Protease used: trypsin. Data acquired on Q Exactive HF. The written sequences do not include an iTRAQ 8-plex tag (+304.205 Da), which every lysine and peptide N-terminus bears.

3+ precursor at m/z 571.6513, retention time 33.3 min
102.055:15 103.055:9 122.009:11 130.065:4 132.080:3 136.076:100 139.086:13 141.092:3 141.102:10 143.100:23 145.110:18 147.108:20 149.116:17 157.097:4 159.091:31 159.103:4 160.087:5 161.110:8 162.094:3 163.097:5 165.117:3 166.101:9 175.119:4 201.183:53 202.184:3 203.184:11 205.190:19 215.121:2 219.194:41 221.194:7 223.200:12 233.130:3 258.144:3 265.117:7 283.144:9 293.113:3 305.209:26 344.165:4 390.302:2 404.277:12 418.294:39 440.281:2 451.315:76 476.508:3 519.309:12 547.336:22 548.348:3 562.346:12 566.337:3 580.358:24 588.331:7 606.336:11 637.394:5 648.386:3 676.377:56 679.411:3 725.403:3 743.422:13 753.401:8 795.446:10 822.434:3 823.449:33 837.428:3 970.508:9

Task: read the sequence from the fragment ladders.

With a charge of 3+, the precursor at m/z 571.6513 amounts to 1711.932 Da as a neutral molecule.

y ions: C-terminus first, starting mass water plus a proton (19.018):
y1 451.315: +432.297 = K(+304.21)
y2 580.358: +129.043 = E
y3 743.422: +163.064 = Y
Step from the final y ion to the whole peptide (MH+): 969.52 = a gap, not read here

b-ion series, N-terminus onward, starting at 1.007 (a proton):
b1 418.294: +417.287 = L/I with the terminal +304.21
b2 547.336: +129.042 = E
b3 676.377: +129.041 = E
b4 823.449: +147.072 = F
b5 970.508: +147.059 = F
From the final b ion to the full peptide (MH+, water subtracted): 724.42 = a gap, not read here

Peptide matched to the spectrum: IEEFFYEK, computed mass 1711.928 Da. These steps cannot tell L from I.

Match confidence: confident
Assignments:
102.055  Imm-E
136.076  Imm-Y
265.117  int. YE-CO
293.113  int. YE
305.209  cleaved tag
390.302  a1
418.294  b1
451.315  y1
547.336  b2
562.346  y2-H2O
580.358  y2
648.386  a3
676.377  b3
725.403  y3-H2O
743.422  y3
795.446  a4
823.449  b4
970.508  b5